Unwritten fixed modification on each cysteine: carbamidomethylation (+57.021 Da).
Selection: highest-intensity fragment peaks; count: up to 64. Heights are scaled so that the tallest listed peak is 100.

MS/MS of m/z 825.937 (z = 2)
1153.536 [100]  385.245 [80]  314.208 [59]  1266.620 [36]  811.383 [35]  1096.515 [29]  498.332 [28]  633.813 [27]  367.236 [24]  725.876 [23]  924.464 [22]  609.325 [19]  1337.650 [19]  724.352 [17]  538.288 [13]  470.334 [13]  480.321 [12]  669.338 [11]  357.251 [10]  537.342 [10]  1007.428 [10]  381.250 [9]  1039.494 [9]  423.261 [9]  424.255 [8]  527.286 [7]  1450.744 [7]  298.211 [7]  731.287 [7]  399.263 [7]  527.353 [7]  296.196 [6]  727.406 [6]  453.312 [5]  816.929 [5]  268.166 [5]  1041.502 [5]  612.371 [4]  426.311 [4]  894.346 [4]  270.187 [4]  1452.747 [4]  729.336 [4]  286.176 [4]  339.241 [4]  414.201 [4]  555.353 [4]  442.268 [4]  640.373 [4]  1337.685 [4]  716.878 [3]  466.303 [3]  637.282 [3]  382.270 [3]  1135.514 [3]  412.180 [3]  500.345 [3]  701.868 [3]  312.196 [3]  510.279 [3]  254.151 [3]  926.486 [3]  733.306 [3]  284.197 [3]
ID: TVLAIGGDLSDADYIK (prob. 65%) / TVLALGGDLSDADYIK (prob. 35%)
The I/L forms fit the peaks equally well.
Annotated peaks under the best match: int. VLA 284.197, b3-H2O 296.196, int. LAI 298.211, b3 314.208, a4 357.251, b4-H2O 367.236, b4 385.245, y3 423.261, a5 470.334, b5-H2O 480.321, b5 498.332, a6 527.353, b6-H2O 537.342, y4 538.288, b6 555.353, y5 609.325, b7 612.371, y12²⁺ 633.813, y13²⁺ 669.338, y14-H2O²⁺ 716.878, y6 724.352, y14²⁺ 725.876, b8 727.406, y7 811.383, p-H2O²⁺ 816.929, y8 924.464, y9 1039.494, y10 1096.515, y11 1153.536, y12 1266.620, y13 1337.650, y14 1450.744

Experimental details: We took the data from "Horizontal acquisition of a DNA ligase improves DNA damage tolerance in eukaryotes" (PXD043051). The sample originates from Adineta vaga. Recorded for this sample: material: whole animal soluble protein extract. The protease here was trypsin. Note that the instrument was timsTOF Pro.